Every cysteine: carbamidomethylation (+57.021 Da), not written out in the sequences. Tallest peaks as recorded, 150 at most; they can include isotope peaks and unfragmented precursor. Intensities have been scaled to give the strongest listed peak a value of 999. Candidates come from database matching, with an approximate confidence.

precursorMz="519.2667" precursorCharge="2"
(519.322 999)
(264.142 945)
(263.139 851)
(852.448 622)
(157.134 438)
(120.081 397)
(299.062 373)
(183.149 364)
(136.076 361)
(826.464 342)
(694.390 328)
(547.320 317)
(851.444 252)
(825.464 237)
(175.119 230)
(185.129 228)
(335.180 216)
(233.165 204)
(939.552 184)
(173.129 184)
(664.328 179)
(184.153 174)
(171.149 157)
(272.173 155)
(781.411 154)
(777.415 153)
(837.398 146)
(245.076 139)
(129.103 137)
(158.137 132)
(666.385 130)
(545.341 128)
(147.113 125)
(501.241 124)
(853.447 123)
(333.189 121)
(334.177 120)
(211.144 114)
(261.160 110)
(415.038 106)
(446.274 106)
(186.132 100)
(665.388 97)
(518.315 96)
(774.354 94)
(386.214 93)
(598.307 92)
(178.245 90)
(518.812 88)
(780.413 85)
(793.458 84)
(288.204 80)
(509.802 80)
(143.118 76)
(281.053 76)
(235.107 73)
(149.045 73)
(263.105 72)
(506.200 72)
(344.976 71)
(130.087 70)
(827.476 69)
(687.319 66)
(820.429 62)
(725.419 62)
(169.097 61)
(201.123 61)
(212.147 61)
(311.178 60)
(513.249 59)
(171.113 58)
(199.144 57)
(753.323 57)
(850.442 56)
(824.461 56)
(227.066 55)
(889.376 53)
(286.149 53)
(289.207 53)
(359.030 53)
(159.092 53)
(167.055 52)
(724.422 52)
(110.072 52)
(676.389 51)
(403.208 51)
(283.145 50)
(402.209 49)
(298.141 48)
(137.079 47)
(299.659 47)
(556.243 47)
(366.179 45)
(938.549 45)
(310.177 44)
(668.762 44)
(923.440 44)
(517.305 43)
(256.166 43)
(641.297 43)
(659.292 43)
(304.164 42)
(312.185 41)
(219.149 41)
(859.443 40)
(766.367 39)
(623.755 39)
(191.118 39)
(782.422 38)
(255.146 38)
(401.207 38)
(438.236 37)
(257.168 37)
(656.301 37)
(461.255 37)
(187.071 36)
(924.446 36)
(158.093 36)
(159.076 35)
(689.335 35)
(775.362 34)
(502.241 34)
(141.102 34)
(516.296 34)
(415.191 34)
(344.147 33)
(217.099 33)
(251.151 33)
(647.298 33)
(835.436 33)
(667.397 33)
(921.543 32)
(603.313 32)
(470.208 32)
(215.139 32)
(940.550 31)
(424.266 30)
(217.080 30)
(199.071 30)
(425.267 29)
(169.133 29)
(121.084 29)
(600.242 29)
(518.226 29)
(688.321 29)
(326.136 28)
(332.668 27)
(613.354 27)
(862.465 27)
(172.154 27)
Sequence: EDVFTITGR
ID confidence: 90%
Molecular formula: C45H72N12O16 | Precursor error: -0.1 ppm | Backbone bonds with an ion: 6 of 8 | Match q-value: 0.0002 | Observed mass: 1036.519 Da | Order taken from the database: E1-D2, T7-G8
Interpreted peaks: immonium F (120.081), immonium F M+1 (121.084), y1-NH3 (158.093), y1 (175.119), a2 (217.080), b2-H2O (227.066), b2 (245.076), b3-H2O (326.136), y3 (333.189), b3 (344.147), y4 (446.274), y5 (547.320), y6 (694.390), y7 (793.458)

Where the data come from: Sample: Moorella thermoacetica ATCC 39073. Recorded for this sample: strain: ATCC 39073. The protein sample was treated with trypsin for digestion. The measurements used Orbitrap Fusion Lumos as the mass spectrometer and HCD for fragmentation.